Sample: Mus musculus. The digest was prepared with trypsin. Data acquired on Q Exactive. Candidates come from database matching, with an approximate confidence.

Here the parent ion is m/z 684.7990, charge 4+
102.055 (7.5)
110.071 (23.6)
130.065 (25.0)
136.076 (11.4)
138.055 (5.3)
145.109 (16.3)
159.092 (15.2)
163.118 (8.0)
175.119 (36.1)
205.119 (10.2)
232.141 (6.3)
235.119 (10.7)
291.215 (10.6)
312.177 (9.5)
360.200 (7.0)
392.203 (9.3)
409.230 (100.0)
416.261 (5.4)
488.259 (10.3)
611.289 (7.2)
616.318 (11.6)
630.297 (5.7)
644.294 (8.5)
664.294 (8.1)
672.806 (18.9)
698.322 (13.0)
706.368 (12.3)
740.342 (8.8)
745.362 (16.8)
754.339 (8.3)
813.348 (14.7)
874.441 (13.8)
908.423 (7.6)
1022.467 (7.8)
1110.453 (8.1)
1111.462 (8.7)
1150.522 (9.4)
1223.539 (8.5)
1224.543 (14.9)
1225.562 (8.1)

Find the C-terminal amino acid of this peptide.
R, that is, arginine.

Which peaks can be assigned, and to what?
175.119 y1 +R | 312.177 y2 +H | 409.230 y3 +P | 205.119 y3++ | 611.289 y5 +SD | 698.322 y6 +S | 813.348 y7 +D | 232.141 b1 +[+144.1021]-S | 360.200 b2 +Q | 488.259 b3 +Q | 616.318 b4 +Q | 745.362 b5 +E | 908.423 b6 +Y | 1022.467 b7 +N | 1150.522 b8 +Q | 644.294 b9++ +H | 672.806 b10++ +G | 754.339 b11++ +Y | 392.203 y3-NH3 | 664.294 b10-NH3++ | 235.119 internal PH | 102.055 imm E | 110.071 imm H | 136.076 imm Y | 159.092 imm W | 145.109 tag ion

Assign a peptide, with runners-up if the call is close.
[+144.1021]-SQQQEYNQHGYWTEDSSDPHR [very high, 99%]

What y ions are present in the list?
y1, y2, y3, y5, y6 and y7.